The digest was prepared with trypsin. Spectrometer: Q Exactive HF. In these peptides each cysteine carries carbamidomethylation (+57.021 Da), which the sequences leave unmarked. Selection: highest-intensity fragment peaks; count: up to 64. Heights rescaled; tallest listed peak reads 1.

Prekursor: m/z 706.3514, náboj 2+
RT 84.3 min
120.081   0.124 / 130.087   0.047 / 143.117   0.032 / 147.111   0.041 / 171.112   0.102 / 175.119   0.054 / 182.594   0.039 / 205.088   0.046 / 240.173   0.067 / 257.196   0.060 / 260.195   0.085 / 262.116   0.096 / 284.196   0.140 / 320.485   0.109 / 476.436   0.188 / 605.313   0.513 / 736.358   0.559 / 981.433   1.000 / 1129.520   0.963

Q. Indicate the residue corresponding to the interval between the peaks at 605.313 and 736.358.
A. The step is 131.045; methionine (M) has residue mass 131.040 and matches it.

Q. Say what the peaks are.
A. 981.43 [y8] | 736.36 [y6] | 605.31 [y5] | 284.20 [b3] | 120.08 [imm(F)] | 171.11 [b2] | 262.12 [int. FN] | 260.20 [y2] | 130.09 [y1-NH3] | 147.11 [y1] | 143.12 [a2]

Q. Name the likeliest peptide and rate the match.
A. LGIFNMMSEELK - 0.99

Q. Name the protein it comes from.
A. Mitochondrial substrate carrier protein (CHLRE_16g672650v5, A0A2K3CVN0), residues 60 to 71.